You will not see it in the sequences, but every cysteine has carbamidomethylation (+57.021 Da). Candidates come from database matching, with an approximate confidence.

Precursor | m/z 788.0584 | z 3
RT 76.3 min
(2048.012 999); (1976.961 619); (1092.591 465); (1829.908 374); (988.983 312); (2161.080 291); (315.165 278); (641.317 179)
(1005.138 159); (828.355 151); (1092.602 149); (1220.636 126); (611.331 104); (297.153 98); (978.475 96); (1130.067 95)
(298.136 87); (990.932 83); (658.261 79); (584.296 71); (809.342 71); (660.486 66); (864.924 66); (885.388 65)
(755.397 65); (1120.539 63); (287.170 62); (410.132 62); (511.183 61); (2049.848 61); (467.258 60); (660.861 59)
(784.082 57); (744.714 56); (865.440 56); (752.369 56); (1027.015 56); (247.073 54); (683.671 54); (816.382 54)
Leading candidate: NSLAFTDMYVQPLQLGWHNK
Confidence: highly likely
Modifications: none; Calculated mass: 2361.1576 Da; Precursor error: -1.8 ppm; Bond coverage: 9 of 19; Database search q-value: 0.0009; Order not shown by the fragments: N1-S2, D7-V10, P12-L15, W17-K20
What each peak is: 584.296 y4, 641.317 y5, 1092.591 y9, 1220.636 y10, 864.924 y14^2, 1829.908 y15, 1976.961 y16, 988.983 y16^2, 2048.012 y17, 2161.080 y18, 315.165 b3, 865.440 y7-NH3, 297.153 b3-H2O, 298.136 b3-NH3, 287.170 a3, 247.073 int(DM), 467.258 int(QPLQ), 511.183 int(TDMY)

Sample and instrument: Biological source: Flavobacterium johnsoniae. Sample conditions: medium: CYE medium. The digesting enzyme was trypsin. The instrument used was timsTOF Pro.